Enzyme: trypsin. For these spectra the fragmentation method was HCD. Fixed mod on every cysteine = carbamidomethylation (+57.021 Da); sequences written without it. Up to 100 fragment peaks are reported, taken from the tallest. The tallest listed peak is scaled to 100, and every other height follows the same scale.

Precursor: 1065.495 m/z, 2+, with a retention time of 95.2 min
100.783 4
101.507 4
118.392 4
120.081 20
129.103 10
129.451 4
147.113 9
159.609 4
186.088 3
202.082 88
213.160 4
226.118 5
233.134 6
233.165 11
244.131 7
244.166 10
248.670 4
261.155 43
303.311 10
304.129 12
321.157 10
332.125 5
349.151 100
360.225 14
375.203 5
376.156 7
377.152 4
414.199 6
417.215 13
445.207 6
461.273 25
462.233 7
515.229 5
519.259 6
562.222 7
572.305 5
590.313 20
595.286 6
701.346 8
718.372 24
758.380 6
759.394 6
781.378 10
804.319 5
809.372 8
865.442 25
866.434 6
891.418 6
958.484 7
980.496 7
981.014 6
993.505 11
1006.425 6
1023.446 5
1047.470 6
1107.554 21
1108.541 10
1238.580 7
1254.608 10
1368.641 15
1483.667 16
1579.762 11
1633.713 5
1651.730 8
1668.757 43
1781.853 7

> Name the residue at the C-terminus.
Lysine, symbol K.

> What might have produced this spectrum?
#1 SNFIGQDNFNQFQETVNK (0.99)

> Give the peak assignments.
b3 at 349.151 | b2 at 202.082 | y2 at 261.155 | y14 at 1668.757 | y7 at 865.442 | y4 at 461.273 | y6 at 718.372 | y9 at 1107.554 | imm F at 120.081 | y5 at 590.313 | y12 at 1483.667 | y11 at 1368.641 | y3 at 360.225 | y8 at 993.505 | a3 at 321.157 | y10 at 1254.608 | y1-H2O at 129.103 | y1 at 147.113 | b14-H2O at 1651.730 | y6-NH3 at 701.346 | y2-NH3 at 244.131 | y15 at 1781.853 | b4 at 462.233 | b9-NH3 at 1006.425 | b4-NH3 at 445.207 | int(IGQD) at 414.199 | y15 2+ at 891.418 | b5 at 519.259 | int(NFI) at 375.203 | b3-NH3 at 332.125 | y5-H2O at 572.305 | b9 at 1023.446 | int(GQ) at 186.088